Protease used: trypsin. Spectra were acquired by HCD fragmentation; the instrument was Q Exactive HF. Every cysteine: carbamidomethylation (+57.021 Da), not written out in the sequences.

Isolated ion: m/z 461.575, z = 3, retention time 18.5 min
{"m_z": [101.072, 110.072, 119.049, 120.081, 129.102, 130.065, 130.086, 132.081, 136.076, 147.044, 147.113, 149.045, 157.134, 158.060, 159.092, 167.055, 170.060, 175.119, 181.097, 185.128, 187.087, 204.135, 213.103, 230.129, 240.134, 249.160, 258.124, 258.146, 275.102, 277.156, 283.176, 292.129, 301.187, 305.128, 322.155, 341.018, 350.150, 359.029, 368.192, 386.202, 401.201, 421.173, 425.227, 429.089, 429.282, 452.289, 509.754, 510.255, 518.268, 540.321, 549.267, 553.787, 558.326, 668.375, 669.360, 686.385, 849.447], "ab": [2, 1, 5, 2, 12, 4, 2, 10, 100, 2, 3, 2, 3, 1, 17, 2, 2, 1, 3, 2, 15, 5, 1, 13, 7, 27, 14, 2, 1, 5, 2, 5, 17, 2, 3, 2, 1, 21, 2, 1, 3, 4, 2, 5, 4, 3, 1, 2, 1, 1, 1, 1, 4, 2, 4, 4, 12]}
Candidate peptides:
1. YLAWYQEKPGK, secure
Mods: none; Elemental formula: C67H95N15O17; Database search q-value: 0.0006; Observed mass: 1381.703 Da
Matched peaks: {"y1": 147.113, "y2": 204.135, "y3": 301.187, "y4": 429.282, "y5": 558.326, "y6": 686.385, "y7": 849.447, "y7++": 425.227, "y8++": 518.268, "y9++": 553.787, "b2": 277.156, "y1-H2O": 129.102, "y1-NH3": 130.086, "y3-H2O": 283.176, "y5-H2O": 540.321, "y6-H2O": 668.375, "y6-NH3": 669.360, "y8-NH3++": 509.754, "a2": 249.160, "int(LA-CO)": 157.134, "int(LA)": 185.128, "int(AW-CO)": 230.129, "int(EK-H2O)": 240.134, "int(AW)": 258.124, "int(EK)": 258.146, "int(YQ)": 292.129, "int(WY-CO)": 322.155, "int(WY)": 350.150, "int(QEK-H2O)": 368.192, "int(QEK)": 386.202, "int(YQE)": 421.173, "int(YQEK)": 549.267, "immonium Q": 101.072, "immonium Y": 136.076, "immonium W": 159.092, "y8-NH3++ isotope": 510.255}